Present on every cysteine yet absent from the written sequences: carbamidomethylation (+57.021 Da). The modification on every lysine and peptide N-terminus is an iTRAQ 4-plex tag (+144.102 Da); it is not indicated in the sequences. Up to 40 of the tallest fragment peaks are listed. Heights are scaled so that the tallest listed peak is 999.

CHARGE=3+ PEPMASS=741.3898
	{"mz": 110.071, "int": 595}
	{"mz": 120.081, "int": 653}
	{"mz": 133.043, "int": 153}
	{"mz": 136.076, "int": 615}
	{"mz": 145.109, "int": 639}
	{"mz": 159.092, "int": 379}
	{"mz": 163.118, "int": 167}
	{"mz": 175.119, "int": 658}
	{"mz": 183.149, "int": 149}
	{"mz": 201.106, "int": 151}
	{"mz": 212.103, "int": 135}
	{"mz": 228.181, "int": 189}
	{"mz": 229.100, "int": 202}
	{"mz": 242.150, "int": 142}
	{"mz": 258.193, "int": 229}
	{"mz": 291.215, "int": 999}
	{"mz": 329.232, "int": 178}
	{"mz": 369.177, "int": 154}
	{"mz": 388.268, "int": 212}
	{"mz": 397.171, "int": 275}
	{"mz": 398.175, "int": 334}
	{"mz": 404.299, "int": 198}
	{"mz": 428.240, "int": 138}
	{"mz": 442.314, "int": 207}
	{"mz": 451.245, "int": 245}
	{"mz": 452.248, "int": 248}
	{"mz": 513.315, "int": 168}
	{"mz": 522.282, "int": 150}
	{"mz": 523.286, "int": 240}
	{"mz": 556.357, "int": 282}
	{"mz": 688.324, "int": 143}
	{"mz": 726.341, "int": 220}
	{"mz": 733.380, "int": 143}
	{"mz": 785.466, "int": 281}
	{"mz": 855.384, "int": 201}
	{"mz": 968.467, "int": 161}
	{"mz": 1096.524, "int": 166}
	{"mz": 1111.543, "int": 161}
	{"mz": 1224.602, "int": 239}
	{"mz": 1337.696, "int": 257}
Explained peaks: 175.119 is y1 +R; 726.341 is y6; 855.384 is y7 +E; 968.467 is y8 +L; 1096.524 is y9 +Q; 329.232 is b2 +AL; 442.314 is b3 +L; 556.357 is b4 +N; 785.466 is b6 +TQ; 136.076 is imm Y; 145.109 is whole tag
Possible sequences:
1) ALLNTQPMLQLEYTATDR, firm
PTMs: only the fixed ones
Elemental formula: C94[13C]3H160N25[15N]O31S
Mass error: -2.6 ppm
Intensity explained: 33%
Cleavages seen: 9 of 17
Protein: Fatty acid synthase (Fasn, P19096)
Residues: 1253-1270
Taxon: Mus musculus
Measured neutral mass: 2221.148 Da
Cleavage: one end was not made by the enzyme
Residues whose order the peaks leave open: A1-L2, T5-Q6, P7-L9, Y13-D17

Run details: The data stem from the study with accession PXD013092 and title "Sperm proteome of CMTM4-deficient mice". Sample organism: Mus musculus. The proteins were cleaved with trypsin. Source instrument: Q Exactive.